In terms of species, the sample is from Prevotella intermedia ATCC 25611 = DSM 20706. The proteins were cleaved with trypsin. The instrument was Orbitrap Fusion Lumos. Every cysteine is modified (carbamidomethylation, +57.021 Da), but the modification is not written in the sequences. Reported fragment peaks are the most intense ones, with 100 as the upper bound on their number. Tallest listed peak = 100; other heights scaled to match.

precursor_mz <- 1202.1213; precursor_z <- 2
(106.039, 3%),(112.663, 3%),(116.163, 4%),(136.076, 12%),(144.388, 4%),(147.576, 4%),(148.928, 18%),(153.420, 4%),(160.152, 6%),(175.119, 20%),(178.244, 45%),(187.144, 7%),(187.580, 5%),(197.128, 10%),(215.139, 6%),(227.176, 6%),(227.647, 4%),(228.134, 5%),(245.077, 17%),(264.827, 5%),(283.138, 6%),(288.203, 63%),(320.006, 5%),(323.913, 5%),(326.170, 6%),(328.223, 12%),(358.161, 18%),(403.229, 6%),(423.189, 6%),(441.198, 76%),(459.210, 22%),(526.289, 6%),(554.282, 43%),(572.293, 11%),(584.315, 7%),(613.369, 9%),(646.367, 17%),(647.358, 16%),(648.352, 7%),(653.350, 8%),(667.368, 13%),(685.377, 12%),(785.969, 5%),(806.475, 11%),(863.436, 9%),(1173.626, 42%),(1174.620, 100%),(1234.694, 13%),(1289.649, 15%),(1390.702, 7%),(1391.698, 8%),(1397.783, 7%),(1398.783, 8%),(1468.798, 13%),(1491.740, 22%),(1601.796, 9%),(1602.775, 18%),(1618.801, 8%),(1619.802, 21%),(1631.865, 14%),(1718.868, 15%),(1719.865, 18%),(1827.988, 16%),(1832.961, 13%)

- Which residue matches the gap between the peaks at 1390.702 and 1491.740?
  The separation is 101.038, consistent with threonine (T) at residue mass 101.048.

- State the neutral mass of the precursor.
  M = (m/z − 1.00728) × 2 = 2402.228 Da.

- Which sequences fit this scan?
  DELTILVQTTDPLTSEPFN[Deamidated]LR
Chance of being right: 0.99

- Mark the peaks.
  175.119 y1; 187.144 int LT-CO; 197.128 int LT-H2O; 215.139 int LT; 227.176 int IL; 228.134 int VQ; 245.077 b2; 288.203 y2; 326.170 int DPL; 328.223 int LTI; 358.161 b3; 403.229 y3; 441.198 b4-H2O; 459.210 b4; 554.282 b5-H2O; 572.293 b5; 647.358 y5; 667.368 b6-H2O; 685.377 b6; 863.436 y7; 1174.620 y10; 1289.649 y11; 1390.702 y12; 1391.698 y12 13C; 1491.740 y13; 1601.796 y14-H2O; 1602.775 y14-NH3; 1619.802 y14; 1718.868 y15; 1719.865 y15 13C